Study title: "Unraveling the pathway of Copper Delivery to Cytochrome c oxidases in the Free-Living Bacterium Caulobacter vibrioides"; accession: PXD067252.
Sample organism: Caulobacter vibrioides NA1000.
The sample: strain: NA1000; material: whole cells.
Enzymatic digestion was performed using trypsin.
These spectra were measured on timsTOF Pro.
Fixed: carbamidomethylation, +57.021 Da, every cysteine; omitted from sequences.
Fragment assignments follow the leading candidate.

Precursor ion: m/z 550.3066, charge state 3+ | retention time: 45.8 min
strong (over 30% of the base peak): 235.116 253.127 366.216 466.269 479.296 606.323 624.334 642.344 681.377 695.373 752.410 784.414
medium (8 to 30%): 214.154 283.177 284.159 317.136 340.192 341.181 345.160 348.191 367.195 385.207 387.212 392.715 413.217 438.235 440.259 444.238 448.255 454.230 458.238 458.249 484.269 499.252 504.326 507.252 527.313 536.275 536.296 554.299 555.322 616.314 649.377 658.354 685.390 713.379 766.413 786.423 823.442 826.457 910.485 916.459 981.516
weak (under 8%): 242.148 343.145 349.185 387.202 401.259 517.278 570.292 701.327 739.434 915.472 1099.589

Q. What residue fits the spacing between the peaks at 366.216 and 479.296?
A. Observed 113.080, residue mass 113.084, matched to leucine or isoleucine (L/I).

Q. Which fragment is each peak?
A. y_2+ +PH at 253.127; y_3+ +L at 366.216; y_4+ +L at 479.296; y_6+ +MA at 681.377; y_7+ +A at 752.410; y_8+ +A at 823.442; y_9+ +S at 910.485; y_10+ +A at 981.516; b_8+ at 739.434; b_9+ +S at 826.457; b_12+ +AAM at 1099.589; int PVS at 284.159; int AAMA at 345.160; int PVST at 385.207

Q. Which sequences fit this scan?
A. ALPVSTVASAAMALLPH, 0.99